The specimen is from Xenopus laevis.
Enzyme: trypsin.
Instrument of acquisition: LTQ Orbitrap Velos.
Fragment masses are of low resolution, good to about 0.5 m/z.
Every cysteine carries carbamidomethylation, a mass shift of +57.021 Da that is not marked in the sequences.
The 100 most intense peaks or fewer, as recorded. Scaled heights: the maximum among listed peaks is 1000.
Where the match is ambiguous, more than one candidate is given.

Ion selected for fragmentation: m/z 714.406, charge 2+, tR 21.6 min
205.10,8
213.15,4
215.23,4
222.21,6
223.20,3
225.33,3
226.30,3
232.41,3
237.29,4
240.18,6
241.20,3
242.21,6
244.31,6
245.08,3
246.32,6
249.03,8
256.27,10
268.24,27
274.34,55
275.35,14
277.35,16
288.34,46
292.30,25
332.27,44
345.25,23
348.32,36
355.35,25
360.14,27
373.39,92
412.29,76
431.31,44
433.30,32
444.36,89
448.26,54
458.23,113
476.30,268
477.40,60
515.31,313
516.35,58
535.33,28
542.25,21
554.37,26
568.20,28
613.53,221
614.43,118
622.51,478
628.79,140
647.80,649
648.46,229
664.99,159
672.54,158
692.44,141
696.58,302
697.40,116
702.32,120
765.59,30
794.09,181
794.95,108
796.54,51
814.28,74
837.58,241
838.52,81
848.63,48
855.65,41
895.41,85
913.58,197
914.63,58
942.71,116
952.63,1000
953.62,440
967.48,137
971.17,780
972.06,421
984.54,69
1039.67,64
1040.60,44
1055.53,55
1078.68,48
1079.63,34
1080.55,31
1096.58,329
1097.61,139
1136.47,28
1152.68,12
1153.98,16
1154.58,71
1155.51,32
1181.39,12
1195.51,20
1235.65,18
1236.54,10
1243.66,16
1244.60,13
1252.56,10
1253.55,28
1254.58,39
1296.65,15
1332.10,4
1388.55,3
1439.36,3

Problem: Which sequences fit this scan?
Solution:
- LM(ox)QSPQIVAAVVR - 99%

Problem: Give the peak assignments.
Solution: 274.34 = y2, 355.35 = y3-18, 373.39 = y3, 444.36 = y4, 448.26 = a4, 458.23 = b4-18, 476.30 = b4, 477.40 = b4 M+1, 515.31 = y5, 516.35 = y5 M+1, 614.43 = y6, 796.54 = b7-18, 837.58 = y8-18, 855.65 = y8, 895.41 = b8-18, 913.58 = b8, 914.63 = b8 M+1, 952.63 = y9, 953.62 = y9 M+1, 967.48 = b9-17, 984.54 = b9, 1039.67 = y10, 1040.60 = y10 M+1, 1055.53 = b10, 1154.58 = b11, 1155.51 = b11 M+1

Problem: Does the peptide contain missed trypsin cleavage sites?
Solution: It has none.